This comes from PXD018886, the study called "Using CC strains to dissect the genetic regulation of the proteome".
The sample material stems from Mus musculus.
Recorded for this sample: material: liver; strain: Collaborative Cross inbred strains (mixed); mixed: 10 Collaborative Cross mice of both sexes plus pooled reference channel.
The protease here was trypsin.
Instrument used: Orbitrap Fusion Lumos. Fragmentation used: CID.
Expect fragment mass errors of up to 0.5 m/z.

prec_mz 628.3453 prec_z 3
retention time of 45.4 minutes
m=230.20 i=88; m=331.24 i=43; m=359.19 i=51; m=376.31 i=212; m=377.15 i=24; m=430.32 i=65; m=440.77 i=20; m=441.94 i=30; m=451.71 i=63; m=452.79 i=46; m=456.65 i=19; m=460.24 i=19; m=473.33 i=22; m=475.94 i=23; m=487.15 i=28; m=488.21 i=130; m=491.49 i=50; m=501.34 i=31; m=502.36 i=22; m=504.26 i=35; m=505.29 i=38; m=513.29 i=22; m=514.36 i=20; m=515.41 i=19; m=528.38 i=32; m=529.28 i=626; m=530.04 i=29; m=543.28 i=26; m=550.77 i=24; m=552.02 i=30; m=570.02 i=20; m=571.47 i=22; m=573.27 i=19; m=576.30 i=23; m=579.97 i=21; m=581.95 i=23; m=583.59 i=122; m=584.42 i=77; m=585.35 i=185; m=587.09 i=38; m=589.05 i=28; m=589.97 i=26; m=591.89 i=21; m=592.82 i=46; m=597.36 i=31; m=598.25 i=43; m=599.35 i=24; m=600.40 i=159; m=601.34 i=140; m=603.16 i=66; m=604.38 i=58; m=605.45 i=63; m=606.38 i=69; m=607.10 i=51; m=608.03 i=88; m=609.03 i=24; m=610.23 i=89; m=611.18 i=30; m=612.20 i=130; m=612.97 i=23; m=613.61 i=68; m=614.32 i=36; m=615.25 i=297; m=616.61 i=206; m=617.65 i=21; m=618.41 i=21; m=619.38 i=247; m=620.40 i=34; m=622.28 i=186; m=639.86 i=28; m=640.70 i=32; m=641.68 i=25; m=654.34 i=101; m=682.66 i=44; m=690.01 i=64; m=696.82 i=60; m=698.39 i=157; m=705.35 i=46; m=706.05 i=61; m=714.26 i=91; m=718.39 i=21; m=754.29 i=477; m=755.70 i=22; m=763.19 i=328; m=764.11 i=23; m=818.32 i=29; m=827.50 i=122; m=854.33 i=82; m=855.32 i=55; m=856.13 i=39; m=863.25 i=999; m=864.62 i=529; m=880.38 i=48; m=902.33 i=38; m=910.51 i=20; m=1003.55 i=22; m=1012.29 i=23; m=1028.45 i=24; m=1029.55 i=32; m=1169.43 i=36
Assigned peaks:
m/z 376.31: y1
m/z 654.34: y3
m/z 902.33: y5
m/z 585.35: y8^2+
m/z 698.39: y10^2+
m/z 763.19: y11^2+
m/z 488.21: b2
m/z 714.26: b4
m/z 910.51: b6
m/z 615.25: b9^2+
m/z 754.29: b11^2+
m/z 331.24: a1
m/z 460.24: a2
m/z 622.28: precursor-H2O^3+
m/z 377.15: y1 iso1
Peptide call: (+229.16)-EEIIPVAPEYDK(+229.16) and a sodium ion in place of a proton (+21.982 Da), position not fixed by the fragments - 90%
From protein: Medium-chain specific acyl-CoA dehydrogenase, mitochondrial (Acadm, P45952)
Species: Mus musculus
Precursor neutral mass: 1882.014 Da